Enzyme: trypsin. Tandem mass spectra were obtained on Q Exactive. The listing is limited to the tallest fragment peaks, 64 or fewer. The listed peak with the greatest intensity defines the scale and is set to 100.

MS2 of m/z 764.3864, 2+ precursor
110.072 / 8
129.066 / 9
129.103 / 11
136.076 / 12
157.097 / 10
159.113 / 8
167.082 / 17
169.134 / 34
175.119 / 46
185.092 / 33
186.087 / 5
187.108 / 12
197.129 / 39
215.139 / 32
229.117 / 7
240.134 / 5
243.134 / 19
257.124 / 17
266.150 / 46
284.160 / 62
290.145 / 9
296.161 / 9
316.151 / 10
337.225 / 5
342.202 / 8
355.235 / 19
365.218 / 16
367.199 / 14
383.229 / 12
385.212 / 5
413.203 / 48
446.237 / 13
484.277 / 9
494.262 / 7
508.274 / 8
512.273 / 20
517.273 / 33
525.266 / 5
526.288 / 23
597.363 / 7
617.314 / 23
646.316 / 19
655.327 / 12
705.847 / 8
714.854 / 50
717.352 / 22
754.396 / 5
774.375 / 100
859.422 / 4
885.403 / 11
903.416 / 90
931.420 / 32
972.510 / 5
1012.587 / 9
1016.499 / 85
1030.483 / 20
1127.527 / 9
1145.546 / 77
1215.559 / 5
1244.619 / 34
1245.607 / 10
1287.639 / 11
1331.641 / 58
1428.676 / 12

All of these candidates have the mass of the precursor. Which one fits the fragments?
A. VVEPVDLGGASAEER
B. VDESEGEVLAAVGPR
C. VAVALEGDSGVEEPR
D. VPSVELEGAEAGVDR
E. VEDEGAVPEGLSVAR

(D)
b and y ion matches: 3 for A, 3 for B, 3 for C, 18 for D and 4 for E.

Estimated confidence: very high, 99%
Marked peaks: 175.119 is y1; 290.145 is y2; 446.237 is y4; 517.273 is y5; 646.316 is y6; 717.352 is y7; 774.375 is y8; 903.416 is y9; 1016.499 is y10; 1145.546 is y11; 1244.619 is y12; 1331.641 is y13; 714.854 is y14^2; 197.129 is b2; 284.160 is b3; 383.229 is b4; 512.273 is b5; 754.396 is b7; 885.403 is y9-H2O; 1127.527 is y11-H2O; 705.847 is y14-H2O^2; 266.150 is b3-H2O; 365.218 is b4-H2O; 494.262 is b5-H2O; 169.134 is a2; 355.235 is a4; 484.277 is a5; 129.066 is internal GA; 129.103 is internal GV-CO; 157.097 is internal GV; 159.113 is internal SV-CO; 167.082 is internal PS-H2O; 185.092 is internal PS; 187.108 is internal SV; 229.117 is internal VE; 316.151 is internal SVE; 342.202 is internal VEL; 413.203 is internal PSVE; 526.288 is internal PSVEL; 655.327 is internal PSVELE
Likely also present: ELAGQVGDSFGTYGK, charge 2, m/z 764.87; its peaks: 243.134 is b2; 367.199 is y3; 525.266 is y5; 931.420 is y9; 1030.483 is y10; 1215.559 is y12